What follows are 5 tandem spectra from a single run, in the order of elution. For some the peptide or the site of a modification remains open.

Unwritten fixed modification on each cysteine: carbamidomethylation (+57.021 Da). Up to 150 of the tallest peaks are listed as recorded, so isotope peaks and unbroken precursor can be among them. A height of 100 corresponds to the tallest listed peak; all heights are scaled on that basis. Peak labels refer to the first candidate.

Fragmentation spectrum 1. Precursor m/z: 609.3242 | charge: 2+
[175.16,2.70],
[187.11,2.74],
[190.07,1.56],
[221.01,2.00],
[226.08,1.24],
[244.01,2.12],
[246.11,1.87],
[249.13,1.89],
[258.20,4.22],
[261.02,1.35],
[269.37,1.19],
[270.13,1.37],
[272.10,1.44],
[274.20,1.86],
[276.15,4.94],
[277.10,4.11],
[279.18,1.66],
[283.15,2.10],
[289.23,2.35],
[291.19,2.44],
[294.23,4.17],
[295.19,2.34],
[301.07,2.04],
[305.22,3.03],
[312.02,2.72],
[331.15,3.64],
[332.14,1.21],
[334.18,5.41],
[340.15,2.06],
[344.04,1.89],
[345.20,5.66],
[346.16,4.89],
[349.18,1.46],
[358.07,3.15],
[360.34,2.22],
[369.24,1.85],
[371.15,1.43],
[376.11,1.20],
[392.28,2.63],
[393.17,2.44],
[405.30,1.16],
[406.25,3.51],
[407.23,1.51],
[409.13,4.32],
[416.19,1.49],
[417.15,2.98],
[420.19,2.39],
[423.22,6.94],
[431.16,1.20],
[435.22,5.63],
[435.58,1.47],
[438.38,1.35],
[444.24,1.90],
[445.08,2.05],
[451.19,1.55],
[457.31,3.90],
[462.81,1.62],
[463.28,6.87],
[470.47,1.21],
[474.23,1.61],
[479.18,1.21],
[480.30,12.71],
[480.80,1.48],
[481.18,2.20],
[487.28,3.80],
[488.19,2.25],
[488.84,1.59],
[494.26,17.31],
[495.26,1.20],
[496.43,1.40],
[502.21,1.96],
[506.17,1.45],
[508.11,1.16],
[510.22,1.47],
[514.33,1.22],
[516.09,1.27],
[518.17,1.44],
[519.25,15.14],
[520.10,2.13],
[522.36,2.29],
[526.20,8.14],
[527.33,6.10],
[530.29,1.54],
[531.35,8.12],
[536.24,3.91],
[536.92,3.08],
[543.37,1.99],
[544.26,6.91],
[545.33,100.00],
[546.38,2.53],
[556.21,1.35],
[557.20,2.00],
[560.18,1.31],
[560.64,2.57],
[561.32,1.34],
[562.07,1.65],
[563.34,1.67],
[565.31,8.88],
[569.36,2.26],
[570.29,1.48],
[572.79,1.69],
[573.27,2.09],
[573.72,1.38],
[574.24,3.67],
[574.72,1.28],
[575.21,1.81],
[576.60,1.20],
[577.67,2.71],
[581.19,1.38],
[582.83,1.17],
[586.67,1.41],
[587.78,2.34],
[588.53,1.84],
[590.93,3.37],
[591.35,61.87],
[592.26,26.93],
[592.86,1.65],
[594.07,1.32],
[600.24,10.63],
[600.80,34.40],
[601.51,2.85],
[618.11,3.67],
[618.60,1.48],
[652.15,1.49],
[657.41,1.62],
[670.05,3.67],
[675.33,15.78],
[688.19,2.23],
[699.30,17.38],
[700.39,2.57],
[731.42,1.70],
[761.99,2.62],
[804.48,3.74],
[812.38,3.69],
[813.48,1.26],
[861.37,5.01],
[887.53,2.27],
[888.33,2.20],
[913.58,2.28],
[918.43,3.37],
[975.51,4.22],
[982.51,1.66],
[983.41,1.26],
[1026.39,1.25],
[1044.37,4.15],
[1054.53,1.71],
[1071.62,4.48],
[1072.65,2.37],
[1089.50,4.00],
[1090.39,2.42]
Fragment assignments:
y3 305.22
y4 406.25
y5 519.25
y8 887.53
y10 1089.50
y10^2 545.33
b3 331.15
b4 487.28
b6 699.30
b7 812.38
b8 913.58
prec-18^2 600.24
y5 M+1 520.10
b6 M+1 700.39
b7 M+1 813.48
y10 M+1 1090.39
Best hit: KSDRPDLTSAK, 0.95
Mods: none
Calculated monoisotopic mass: 1216.6412 Da
Share of listed intensity explained: 27%

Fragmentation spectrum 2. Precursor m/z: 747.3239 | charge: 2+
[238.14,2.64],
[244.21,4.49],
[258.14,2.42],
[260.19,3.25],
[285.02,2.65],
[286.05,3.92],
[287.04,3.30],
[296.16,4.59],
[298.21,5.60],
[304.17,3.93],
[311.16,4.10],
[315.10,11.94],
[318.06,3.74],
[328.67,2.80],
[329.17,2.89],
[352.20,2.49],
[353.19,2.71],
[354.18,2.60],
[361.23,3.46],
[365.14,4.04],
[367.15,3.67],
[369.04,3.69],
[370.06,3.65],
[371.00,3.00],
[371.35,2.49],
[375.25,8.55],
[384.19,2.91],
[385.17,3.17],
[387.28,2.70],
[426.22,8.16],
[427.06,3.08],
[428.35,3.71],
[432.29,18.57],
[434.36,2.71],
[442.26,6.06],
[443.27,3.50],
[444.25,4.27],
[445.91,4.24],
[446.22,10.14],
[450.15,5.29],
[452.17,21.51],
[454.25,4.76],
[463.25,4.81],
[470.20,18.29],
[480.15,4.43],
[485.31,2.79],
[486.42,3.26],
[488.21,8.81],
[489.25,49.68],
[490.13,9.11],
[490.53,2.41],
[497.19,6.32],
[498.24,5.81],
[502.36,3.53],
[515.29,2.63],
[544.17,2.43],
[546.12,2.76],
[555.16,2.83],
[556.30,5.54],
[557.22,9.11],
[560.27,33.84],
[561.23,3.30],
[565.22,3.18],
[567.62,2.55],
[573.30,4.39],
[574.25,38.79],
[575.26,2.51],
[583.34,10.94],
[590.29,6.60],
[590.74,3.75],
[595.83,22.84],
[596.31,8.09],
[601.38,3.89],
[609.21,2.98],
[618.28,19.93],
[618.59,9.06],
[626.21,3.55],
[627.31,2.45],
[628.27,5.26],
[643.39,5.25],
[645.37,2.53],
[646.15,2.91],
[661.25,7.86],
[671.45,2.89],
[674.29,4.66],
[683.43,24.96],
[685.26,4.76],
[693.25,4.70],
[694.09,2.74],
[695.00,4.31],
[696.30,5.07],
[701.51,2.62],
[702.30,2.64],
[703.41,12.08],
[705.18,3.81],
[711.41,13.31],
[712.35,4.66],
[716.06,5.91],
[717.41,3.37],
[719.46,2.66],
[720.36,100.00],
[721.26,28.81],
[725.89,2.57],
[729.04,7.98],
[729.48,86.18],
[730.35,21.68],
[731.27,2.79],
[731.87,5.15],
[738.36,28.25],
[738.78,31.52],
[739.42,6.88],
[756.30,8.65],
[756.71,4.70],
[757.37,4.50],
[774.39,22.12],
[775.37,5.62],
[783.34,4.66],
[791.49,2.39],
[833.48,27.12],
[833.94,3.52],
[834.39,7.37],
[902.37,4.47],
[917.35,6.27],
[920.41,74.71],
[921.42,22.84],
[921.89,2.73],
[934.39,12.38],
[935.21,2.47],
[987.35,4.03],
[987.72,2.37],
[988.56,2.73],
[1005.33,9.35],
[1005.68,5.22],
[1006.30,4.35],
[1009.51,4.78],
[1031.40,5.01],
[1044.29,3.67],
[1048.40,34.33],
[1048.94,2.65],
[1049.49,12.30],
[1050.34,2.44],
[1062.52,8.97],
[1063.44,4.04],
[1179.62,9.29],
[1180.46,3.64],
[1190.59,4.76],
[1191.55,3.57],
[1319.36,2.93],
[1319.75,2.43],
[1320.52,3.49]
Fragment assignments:
y2 304.17
y3 375.25
y4 432.29
y5 489.25
y6 560.27
y7 720.36
y8 833.48
y9 920.41
y10 1048.40
y11 1179.62
y13^2 683.43
b4 315.10
b5 446.22
b6 574.25
b7 661.25
b8 774.39
b9 934.39
b10 1005.33
b11 1062.52
b13 1190.59
y7-18 702.30
b6-18 556.30
b6-17 557.22
b8-18 756.30
b9-17 917.35
prec-18^2 738.36
y5 M+1 490.13
y6 M+1 561.23
b6 M+1 575.26
y7 M+1 721.26
b8 M+1 775.37
y9 M+1 921.42
b9 M+1 935.21
b11 M+1 1063.44
y11 M+1 1180.46
b13 M+1 1191.55
Best hit: AGGEMQSICAGGAER, 0.99
Mods: only the fixed ones
Calculated monoisotopic mass: 1492.6399 Da
Share of listed intensity explained: 49%

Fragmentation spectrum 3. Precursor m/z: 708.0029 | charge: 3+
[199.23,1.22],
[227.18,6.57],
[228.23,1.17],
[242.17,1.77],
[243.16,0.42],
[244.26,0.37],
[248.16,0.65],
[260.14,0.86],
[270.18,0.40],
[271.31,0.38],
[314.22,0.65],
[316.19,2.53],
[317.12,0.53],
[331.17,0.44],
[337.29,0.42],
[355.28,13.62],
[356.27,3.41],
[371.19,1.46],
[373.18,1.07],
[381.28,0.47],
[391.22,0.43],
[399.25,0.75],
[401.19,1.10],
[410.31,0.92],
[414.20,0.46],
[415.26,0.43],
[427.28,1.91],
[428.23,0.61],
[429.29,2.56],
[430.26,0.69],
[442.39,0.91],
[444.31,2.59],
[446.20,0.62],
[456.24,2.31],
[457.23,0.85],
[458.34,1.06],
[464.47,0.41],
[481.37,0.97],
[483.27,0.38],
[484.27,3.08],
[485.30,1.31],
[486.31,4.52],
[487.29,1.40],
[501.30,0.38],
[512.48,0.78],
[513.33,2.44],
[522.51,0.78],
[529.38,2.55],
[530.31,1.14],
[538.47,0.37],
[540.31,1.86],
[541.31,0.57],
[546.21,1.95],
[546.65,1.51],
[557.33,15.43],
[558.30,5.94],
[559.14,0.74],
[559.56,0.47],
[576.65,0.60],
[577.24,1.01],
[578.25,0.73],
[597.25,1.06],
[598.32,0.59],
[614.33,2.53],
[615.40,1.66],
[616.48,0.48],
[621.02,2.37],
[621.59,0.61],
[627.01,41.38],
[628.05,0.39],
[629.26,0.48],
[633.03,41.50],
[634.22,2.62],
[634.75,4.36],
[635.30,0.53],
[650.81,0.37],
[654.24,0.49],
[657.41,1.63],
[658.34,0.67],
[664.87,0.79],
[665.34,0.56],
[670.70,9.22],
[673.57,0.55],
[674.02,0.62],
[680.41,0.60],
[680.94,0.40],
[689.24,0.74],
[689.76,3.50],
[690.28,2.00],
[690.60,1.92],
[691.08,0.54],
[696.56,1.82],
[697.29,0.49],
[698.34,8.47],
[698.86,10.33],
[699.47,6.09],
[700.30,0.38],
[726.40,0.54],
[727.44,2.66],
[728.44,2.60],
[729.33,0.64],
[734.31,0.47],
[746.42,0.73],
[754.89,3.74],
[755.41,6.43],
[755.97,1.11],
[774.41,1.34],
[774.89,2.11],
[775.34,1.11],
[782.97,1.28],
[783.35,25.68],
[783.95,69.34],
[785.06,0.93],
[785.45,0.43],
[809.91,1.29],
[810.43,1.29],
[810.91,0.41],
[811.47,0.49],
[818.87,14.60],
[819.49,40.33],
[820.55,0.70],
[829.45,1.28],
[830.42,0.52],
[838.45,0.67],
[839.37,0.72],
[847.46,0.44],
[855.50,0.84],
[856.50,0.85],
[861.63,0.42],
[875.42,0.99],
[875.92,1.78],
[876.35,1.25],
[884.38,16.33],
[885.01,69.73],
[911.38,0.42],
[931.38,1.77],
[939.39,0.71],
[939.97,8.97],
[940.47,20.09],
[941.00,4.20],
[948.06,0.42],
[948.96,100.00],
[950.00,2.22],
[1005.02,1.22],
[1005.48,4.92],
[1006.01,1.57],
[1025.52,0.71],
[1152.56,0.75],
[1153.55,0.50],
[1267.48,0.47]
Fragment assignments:
y13^2 754.89
y14^2 783.35
y15^2 818.87
y16^2 884.38
y17^3 633.03
y18^3 670.70
b2 227.18
b3 355.28
b4 486.31
b5 557.33
b6 614.33
b7 727.44
a5 529.38
b3 M+1 356.27
b4 M+1 487.29
b5 M+1 558.30
Best hit: ILQMAGIQDCYTASQGHTK, 0.99
Mods: only the fixed ones
Calculated monoisotopic mass: 2120.9983 Da
Share of listed intensity explained: 25%

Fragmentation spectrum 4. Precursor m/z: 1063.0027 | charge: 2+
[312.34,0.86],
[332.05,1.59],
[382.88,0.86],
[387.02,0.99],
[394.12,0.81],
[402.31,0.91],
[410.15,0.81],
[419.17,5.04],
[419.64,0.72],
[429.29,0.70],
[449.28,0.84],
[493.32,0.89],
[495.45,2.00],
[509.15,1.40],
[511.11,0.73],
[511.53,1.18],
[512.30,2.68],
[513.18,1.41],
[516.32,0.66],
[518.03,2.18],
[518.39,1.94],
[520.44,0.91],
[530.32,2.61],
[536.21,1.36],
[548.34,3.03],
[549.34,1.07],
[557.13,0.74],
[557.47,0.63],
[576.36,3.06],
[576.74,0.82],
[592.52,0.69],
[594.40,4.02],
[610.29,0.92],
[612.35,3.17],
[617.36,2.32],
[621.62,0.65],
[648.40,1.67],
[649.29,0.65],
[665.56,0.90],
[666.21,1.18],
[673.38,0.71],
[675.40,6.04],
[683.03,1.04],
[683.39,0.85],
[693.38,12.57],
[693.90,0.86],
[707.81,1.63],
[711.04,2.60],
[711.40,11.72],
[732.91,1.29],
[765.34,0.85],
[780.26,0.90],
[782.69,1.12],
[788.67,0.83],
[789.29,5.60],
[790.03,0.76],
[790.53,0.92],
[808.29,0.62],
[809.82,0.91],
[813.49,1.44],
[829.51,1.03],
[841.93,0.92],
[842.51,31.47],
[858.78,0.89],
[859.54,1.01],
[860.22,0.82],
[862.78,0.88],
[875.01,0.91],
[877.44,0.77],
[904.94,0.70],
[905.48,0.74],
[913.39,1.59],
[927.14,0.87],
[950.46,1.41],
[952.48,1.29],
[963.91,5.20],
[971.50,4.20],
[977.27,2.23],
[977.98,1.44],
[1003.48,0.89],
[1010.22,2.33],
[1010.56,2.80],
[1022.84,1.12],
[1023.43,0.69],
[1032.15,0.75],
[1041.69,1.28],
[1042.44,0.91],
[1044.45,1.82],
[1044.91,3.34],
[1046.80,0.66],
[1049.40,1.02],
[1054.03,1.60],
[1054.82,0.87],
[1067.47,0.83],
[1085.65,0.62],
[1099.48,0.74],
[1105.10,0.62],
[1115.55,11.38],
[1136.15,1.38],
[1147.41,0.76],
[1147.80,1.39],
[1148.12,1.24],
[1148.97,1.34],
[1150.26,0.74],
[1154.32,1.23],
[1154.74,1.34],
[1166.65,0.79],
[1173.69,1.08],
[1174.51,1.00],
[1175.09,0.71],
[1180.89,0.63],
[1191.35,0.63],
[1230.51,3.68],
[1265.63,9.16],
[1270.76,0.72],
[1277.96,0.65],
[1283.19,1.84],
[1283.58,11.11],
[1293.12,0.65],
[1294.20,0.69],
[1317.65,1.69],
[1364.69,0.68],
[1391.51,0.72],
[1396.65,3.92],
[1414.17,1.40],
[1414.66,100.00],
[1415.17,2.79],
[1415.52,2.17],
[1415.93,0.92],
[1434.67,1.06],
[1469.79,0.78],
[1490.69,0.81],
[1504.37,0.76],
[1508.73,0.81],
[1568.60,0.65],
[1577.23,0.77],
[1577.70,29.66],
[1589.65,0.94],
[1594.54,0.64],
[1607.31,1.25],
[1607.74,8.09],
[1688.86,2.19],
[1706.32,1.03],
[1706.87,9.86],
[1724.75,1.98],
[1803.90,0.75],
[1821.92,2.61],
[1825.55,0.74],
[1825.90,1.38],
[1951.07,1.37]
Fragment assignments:
y3 419.17
y5 617.36
y7 842.51
y8 971.50
y10 1115.55
y11 1230.51
y13 1414.66
y14 1577.70
y14^2 789.29
y17^2 963.91
b5 548.34
b6 711.40
b9 1010.56
b12 1283.58
b15 1607.74
b16 1706.87
b17 1821.92
y13-18 1396.65
b5-18 530.32
b6-18 693.38
b12-18 1265.63
b16-18 1688.86
b5 M+1 549.34
Best hit: VVTTFYPSDGSEPQVVDER, 0.99
Mods: none
Calculated monoisotopic mass: 2124.0011 Da
Share of listed intensity explained: 65%

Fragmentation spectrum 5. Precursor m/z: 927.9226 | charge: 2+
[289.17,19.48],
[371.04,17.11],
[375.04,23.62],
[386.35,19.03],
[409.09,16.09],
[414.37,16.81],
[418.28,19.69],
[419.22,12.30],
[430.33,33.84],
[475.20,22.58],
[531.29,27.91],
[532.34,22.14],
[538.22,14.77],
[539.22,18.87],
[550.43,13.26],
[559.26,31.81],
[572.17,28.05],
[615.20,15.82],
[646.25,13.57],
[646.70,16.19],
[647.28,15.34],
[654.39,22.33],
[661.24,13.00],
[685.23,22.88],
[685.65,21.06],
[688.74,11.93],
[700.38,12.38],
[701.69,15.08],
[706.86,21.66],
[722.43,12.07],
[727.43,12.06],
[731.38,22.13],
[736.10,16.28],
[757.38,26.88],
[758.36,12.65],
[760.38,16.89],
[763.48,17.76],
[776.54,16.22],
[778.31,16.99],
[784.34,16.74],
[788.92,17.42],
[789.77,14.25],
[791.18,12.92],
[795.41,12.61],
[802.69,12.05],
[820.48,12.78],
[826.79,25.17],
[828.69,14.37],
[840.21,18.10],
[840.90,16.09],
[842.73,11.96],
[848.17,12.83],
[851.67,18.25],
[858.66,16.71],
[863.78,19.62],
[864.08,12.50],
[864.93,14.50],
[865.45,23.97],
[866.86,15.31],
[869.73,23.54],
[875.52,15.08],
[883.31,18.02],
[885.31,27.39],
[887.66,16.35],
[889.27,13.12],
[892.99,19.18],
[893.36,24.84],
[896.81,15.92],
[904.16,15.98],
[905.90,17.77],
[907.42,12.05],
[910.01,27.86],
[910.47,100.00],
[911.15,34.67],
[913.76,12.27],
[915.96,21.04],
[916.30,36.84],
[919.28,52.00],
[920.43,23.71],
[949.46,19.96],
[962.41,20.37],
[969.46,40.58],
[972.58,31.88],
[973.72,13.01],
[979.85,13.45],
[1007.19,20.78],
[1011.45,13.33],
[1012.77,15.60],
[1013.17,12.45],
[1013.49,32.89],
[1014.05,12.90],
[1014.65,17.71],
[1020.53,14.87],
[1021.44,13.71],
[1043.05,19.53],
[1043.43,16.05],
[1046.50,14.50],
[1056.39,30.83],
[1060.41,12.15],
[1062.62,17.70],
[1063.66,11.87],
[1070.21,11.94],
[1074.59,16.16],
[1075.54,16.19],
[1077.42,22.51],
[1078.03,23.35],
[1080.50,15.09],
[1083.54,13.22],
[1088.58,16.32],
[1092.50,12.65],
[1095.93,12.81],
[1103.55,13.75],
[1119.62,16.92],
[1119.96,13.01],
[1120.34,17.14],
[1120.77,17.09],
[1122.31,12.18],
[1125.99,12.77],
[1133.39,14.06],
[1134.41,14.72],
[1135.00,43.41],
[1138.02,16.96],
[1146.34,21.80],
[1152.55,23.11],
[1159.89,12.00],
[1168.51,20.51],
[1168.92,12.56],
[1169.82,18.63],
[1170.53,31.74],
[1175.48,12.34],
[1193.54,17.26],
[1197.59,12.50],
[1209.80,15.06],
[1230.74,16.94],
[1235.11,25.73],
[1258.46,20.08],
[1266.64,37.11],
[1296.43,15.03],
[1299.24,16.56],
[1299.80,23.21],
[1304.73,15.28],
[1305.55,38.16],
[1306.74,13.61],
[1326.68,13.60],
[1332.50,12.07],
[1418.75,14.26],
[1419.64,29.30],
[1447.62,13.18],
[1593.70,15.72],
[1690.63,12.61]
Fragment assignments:
y4 572.17
y5 685.23
y7 885.31
y8 972.58
y9 1119.62
y11 1305.55
b8 883.31
b11 1170.53
b14 1593.70
b11-18 1152.55
y3 or a4 409.09
prec-18^2 919.28
y8 M+1 973.72
y11 M+1 1306.74
Best hit: FTTSLGEFSAELYM[+15.9949]DK, 0.80 or something unlisted, 0.20

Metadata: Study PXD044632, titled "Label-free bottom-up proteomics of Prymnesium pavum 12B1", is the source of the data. Sampled organism(s): Prymnesium parvum. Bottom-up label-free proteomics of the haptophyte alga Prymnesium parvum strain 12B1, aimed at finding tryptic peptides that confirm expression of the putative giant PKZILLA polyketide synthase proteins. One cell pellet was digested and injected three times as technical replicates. Proteolytic enzyme: trypsin. The mass spectrometer used was Orbitrap Fusion, with CID as the fragmentation method. Fragments were measured at unit resolution, so match them within 0.5 m/z.